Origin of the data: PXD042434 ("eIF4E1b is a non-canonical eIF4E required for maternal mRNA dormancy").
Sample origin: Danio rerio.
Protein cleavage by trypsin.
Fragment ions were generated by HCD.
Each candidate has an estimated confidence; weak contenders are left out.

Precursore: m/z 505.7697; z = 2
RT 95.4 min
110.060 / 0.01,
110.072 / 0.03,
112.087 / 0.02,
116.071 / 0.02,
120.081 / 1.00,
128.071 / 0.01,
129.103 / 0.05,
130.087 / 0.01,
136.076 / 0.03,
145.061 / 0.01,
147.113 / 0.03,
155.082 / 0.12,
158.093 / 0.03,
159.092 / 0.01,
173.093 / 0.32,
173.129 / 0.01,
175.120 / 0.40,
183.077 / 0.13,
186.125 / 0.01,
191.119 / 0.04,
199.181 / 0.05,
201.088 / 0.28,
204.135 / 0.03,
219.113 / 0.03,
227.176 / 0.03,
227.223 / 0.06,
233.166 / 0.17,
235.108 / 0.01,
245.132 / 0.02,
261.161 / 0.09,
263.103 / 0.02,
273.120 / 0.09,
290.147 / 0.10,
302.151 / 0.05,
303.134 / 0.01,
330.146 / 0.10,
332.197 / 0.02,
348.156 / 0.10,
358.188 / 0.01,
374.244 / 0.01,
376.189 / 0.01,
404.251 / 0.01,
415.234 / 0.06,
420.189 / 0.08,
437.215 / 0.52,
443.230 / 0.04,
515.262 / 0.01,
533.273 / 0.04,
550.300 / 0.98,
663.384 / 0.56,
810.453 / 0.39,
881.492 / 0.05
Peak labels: y1 = 175.120, y2 = 290.147, y3 = 437.215, y4 = 550.300, y5 = 663.384, y5²⁺ = 332.197, y6 = 810.453, y7 = 881.492, b2 = 201.088, b3 = 348.156, y1-NH3 = 158.093, y2-NH3 = 273.120, y3-NH3 = 420.189, y4-NH3 = 533.273, b2-H2O = 183.077, b3-H2O = 330.146, b4-H2O = 443.230, a2 = 173.093, int. AF-CO = 191.119, int. LL-CO = 199.181, int. AF = 219.113, int. LL = 227.176, int. FL-CO = 233.166, int. FD-CO = 235.108, int. FL = 261.161, int. FD = 263.103, int. FLL = 374.244, int. LFD = 376.189, imm. R-NH3 = 112.087, imm. F = 120.081
Rank 1: EAFLLFDR (0.99)
PTMs: none | Calculated mass: 1009.5233 Da | Mass error: +1.5 ppm | Intensity explained: 90% | Bond coverage: 7 of 7 | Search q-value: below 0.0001 | Measured neutral mass: 1009.525 Da